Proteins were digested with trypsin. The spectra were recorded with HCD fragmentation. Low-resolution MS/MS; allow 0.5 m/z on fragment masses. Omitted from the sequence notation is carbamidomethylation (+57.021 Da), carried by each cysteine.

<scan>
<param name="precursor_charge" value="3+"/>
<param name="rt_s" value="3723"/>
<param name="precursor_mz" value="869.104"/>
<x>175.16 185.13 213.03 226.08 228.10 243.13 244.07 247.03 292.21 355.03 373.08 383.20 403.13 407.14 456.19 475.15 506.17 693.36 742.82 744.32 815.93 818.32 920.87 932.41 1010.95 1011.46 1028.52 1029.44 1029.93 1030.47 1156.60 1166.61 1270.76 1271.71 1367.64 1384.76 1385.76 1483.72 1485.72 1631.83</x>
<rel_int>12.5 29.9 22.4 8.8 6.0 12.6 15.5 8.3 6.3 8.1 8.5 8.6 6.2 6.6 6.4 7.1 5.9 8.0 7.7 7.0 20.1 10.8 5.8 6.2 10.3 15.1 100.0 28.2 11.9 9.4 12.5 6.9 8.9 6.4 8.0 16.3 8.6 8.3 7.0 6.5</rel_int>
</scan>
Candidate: VLENEYQVFVNNKPICQFAHR (firm)
PTMs: only the fixed ones
Chemical formula: C117H177N33O33S
Bonds covered: 12 of 20
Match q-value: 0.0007
Observed mass: 2604.290 Da
Order not shown by the fragments: V1-L2, E3-N4, Y6-V8, P14-I15, C16-F18, A19-H20
Explained peaks:
y8 1028.52
a2 185.13
y8 iso1 1029.44
b2 213.03
y13^2+ 815.93
y11 1384.76
y1 175.16
y9 1156.60
b17-H2O^2+ or b17-NH3^2+ 1029.93
y6 818.32
y16^2+ 1010.95
y10 1270.76
y11 iso1 1385.76
y3 383.20
y12 1483.72
y11-NH3 1367.64
y12^2+ 742.82
y10 iso1 1271.71
b4 456.19